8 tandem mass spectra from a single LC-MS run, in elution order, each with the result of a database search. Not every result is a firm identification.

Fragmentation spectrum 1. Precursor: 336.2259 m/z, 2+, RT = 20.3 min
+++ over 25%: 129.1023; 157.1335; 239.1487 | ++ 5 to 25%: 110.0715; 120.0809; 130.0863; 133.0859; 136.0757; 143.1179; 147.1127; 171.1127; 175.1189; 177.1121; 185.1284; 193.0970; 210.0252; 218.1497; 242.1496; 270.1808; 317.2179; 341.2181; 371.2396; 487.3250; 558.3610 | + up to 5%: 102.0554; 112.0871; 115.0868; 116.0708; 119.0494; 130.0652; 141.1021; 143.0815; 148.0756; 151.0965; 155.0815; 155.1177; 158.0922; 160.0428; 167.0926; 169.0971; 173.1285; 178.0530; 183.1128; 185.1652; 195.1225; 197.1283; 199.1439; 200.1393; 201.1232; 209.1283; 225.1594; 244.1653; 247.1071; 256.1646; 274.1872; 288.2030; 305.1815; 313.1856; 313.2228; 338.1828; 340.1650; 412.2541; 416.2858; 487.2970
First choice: LAAVVAK (90%)
Molecular formula: C31H58N8O8 | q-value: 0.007
Interpreted peaks:
y1 +K	147.11
y2 +A	218.15
y3 +V	317.22
y4 +V	416.29
y5 +A	487.33
y5^2+	244.17
y6 +A	558.36
b2 +LA	185.13
b3 +A	256.16
y1-H2O	129.10
y1-NH3	130.09
y2-H2O	200.14
y2-NH3	201.12
a2	157.13
internal AAV	242.15
internal AVV	270.18
internal AAVV	341.22

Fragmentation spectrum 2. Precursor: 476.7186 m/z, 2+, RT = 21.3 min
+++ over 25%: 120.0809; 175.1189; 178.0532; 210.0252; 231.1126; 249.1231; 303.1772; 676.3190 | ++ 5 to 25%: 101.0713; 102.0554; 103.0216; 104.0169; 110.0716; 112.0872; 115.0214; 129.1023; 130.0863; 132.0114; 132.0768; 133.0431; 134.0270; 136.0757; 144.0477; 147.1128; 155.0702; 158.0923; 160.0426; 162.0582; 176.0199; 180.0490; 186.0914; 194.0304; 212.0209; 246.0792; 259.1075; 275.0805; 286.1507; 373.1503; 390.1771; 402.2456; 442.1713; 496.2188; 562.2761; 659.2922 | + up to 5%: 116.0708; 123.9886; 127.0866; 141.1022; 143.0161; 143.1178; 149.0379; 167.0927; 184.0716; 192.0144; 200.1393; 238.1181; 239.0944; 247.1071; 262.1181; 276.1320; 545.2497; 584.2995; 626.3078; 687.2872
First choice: EFNC(+57.02)VQR (95%)
Molecular formula: C39H61N13O13S | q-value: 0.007
Interpreted peaks:
y1 +R	175.12
y2 +Q	303.18
y3 +V	402.25
y4 +C(+57.02)	562.28
y5 +N	676.32
y1-NH3	158.09
y2-NH3	286.15
y4-NH3	545.25
y5-NH3	659.29
b2-H2O	259.11
b3-H2O	373.15
a1	102.06
a2	249.12
imm(Q)	101.07
imm(R-NH3)	112.09
imm(F)	120.08
imm(C(cam))	133.04

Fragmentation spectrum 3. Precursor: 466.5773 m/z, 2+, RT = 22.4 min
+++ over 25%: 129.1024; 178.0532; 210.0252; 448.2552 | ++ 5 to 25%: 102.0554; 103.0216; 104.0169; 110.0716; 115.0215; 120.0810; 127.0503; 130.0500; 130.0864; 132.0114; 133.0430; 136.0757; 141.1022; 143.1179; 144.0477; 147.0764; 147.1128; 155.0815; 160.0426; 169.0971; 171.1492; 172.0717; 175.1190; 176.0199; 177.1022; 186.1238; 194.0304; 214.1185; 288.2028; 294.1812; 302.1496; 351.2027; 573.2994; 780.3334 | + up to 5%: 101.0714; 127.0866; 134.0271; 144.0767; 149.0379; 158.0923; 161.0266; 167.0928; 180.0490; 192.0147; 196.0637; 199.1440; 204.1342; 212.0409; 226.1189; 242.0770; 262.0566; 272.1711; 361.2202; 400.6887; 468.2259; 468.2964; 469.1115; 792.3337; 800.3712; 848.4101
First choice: unknown

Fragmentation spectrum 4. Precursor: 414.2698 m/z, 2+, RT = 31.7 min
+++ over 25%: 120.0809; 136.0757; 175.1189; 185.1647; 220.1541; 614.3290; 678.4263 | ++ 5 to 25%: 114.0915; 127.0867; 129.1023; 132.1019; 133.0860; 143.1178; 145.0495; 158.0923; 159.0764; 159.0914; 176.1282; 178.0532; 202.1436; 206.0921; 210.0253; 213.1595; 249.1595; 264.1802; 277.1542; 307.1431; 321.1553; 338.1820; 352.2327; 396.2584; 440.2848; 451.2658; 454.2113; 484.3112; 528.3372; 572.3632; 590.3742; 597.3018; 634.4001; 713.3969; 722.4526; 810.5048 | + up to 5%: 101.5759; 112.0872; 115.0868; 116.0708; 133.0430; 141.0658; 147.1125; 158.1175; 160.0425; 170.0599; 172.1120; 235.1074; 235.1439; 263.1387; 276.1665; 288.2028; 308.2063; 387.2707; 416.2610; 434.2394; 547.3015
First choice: unassigned

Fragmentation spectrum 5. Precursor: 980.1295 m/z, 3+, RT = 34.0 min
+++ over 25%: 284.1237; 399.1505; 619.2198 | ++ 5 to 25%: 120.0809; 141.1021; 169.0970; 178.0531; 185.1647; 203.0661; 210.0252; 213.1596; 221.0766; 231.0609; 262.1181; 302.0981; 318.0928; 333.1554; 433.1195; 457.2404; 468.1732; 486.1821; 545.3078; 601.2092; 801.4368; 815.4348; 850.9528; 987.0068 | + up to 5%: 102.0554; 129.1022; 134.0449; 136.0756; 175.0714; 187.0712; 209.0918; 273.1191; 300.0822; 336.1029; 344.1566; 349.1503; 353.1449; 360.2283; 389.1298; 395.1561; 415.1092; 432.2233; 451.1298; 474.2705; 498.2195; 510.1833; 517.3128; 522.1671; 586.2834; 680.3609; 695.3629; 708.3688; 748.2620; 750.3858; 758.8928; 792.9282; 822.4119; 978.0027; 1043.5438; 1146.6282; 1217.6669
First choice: unidentified

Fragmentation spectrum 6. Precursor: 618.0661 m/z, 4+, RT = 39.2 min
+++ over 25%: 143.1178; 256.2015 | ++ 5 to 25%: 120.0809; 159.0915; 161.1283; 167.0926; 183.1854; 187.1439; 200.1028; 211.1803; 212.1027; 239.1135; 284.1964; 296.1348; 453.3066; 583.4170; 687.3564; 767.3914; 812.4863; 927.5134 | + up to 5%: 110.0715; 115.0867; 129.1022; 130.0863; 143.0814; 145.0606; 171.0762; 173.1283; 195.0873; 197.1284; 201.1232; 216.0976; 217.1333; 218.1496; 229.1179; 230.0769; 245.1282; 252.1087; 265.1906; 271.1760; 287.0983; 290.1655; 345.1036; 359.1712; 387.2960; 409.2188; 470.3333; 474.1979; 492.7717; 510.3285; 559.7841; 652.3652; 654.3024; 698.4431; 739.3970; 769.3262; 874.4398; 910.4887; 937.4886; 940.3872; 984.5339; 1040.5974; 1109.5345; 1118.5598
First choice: no reliable match

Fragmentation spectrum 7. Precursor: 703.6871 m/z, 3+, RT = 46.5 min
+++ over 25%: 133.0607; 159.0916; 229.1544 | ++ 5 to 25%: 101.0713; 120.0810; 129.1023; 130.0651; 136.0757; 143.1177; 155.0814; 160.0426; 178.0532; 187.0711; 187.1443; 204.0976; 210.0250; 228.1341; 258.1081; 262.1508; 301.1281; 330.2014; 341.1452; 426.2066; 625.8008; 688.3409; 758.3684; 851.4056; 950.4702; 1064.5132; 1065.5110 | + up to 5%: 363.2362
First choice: no peptide assigned

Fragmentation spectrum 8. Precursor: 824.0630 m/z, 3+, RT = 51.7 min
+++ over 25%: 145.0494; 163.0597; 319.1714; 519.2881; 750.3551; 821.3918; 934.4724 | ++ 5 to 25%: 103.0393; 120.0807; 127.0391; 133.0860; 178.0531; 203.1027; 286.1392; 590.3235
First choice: TTTSAETLTC(+57.02)LEDLIAC(+57.02)ASISGR (90%)
Molecular formula: C100H172N28O40S2 | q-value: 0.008
Interpreted peaks:
y3 +SGR	319.17
y5 +SI	519.29
y6 +A	590.32
y7 +C(+57.02)	750.36
y8 +A	821.39
y9 +I	934.47
b2 +TT	203.10
b3-H2O	286.14

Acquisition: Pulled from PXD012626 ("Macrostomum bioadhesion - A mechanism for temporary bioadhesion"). The sample comes from Macrostomum lignano. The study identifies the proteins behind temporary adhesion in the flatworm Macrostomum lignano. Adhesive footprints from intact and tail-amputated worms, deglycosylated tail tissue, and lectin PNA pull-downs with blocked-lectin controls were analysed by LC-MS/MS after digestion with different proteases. Footprint, tail tissue or PNA pull-down proteins reduced (DTT), alkylated (iodoacetamide), digested with trypsin, chymotrypsin, V8, LysC or LysN, ZipTip C18 cleanup; nano-HPLC C18 column coupled to Q Exactive. Recorded for this sample: strain: DV1; material: adhesive footprints. Digest: trypsin. Instrument: Q Exactive, HCD.